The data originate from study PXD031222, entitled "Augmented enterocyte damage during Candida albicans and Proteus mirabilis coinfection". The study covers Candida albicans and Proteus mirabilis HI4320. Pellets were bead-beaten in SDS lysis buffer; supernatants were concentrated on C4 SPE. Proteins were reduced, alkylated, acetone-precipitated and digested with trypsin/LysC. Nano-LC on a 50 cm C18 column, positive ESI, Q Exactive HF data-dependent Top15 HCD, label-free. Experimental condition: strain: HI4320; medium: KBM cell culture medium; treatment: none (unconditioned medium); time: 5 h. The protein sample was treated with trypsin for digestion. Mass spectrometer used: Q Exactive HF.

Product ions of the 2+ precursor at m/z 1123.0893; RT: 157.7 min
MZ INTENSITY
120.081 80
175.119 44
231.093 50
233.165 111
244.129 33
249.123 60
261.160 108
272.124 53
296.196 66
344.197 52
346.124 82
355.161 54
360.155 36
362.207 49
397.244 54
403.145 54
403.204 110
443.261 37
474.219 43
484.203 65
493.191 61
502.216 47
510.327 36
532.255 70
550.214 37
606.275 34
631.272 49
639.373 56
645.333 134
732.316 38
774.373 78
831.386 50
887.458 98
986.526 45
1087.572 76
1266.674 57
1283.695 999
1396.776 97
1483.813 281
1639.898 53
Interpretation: IFTEDGVSIPVTVIEIENNR
Posterior probability: 99%
PTMs: none
Chemical formula: C99H161N25O34
Calculated monoisotopic mass: 2244.1638 Da
Precursor error: +0.1 ppm
From protein: Large ribosomal subunit protein uL3 (rplC, B4F1I4)
Protein's organism: Proteus mirabilis
Order taken from the database: I1-F2, E4-D5, G6-V7, P10-V11, I16-E17
Annotation: 175.119 = y(1) +R, 403.204 = y(3) +NN, 645.333 = y(5) +IE, 774.373 = y(6) +E, 887.458 = y(7) +I, 986.526 = y(8) +V, 1087.572 = y(9) +T, 1283.695 = y(11) +PV, 1396.776 = y(12) +I, 1483.813 = y(13) +S, 1639.898 = y(15) +GV, 261.160 = b(2) +IF, 362.207 = b(3) +T, 606.275 = b(5) +ED, 1266.674 = y(11)-NH3, 344.197 = b(3)-H2O, 831.386 = b(8)-H2O, 233.165 = a(2), 244.129 = GVS internal, 249.123 = FT internal, 272.124 = DGV internal, 346.124 = TED internal, 397.244 = VSIP internal, 403.145 = TEDG internal, 493.191 = FTED internal, 510.327 = PVTVI internal, 639.373 = PVTVIE internal, 120.081 = imm(F)